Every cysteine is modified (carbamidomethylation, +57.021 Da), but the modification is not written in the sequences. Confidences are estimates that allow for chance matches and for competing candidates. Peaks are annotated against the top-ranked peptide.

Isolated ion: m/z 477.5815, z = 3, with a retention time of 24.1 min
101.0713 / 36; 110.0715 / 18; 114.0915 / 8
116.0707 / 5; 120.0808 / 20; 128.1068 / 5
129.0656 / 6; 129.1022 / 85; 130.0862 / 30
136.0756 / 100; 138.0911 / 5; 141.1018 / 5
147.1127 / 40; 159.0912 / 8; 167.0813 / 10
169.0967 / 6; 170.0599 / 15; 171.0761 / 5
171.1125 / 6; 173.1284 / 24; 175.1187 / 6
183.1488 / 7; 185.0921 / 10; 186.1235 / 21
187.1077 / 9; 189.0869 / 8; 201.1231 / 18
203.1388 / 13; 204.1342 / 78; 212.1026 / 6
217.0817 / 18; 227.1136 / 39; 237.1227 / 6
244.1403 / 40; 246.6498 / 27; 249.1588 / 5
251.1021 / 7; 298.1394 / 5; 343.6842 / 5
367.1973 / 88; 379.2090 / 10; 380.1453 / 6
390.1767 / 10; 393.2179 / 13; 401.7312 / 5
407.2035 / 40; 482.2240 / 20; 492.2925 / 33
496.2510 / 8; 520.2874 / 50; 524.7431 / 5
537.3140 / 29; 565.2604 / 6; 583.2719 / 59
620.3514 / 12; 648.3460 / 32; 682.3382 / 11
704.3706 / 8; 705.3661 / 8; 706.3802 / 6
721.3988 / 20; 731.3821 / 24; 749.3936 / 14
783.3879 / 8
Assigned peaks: imm Q 101.07, y1-H2O 129.10, y1-NH3 130.09, imm Y 136.08, y1 147.11, int(TV-CO) 173.13, y2-H2O 186.12, y2-NH3 187.11, int(TD-CO) 189.09, int(TV) 201.12, y2 204.13, int(TD) 217.08, b2-NH3 227.11, b2 244.14, y3 367.20, a3 379.21, int(TDY) 380.15, b3-NH3 390.18, b3 407.20, y4 482.22, a4 492.29, b4 520.29, y5-H2O 565.26, y5 583.27, a5 620.35, b5 648.35, y6 682.34, a6 721.40, b6-H2O 731.38, b6 749.39, y7 783.39
Top candidate: SRYLQTVTDYGK
Match confidence: confident
Chemical formula: C63H99N17O21
Mass error: +1.8 ppm
Share of listed intensity explained: 77%
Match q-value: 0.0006
From protein: Apolipoprotein A-II (APOA2, P83704)
Position in protein: 12-23
Species: Equus caballus
Observed mass: 1429.723 Da
Termini: one end was not made by the enzyme
Residues whose order the peaks leave open: S1-R2

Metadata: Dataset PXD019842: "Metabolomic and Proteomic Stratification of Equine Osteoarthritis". The sample was obtained from Equus caballus. Sample details: material: synovial fluid; extract: ProteoMiner depleted. Proteins were subjected to digestion with trypsin. MS instrument: Q Exactive.